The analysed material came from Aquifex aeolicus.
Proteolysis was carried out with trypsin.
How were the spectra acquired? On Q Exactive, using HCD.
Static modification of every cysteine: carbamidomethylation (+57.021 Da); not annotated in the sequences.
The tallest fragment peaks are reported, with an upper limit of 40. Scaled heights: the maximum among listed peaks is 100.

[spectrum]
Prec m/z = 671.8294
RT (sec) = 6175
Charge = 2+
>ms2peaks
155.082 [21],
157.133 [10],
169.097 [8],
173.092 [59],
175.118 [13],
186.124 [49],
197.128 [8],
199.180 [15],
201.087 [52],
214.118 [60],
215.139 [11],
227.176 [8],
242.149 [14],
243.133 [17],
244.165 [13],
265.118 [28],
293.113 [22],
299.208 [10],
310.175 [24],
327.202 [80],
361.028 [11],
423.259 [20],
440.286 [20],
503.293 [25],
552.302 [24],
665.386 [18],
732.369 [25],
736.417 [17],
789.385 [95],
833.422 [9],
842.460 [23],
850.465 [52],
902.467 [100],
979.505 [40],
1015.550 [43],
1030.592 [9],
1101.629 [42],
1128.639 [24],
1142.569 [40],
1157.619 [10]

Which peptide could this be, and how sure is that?
#1 AEYENALELYK, confident

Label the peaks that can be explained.
310.18 y2 +YK, 423.26 y3 +L, 552.30 y4 +E, 665.39 y5 +L, 736.42 y6 +A, 850.47 y7 +N, 979.51 y8 +E, 1142.57 y9 +Y, 201.09 b2 +AE, 173.09 a2
Further peaks fit a co-eluting peptide: NVLIIGGGDGGTLR, charge 2, m/z 671.38; its peaks: 175.12 y1, 214.12 b2, 327.20 b3, 440.29 b4, 503.29 y5, 789.39 y9, 902.47 y10, 1015.55 y11, 1128.64 y12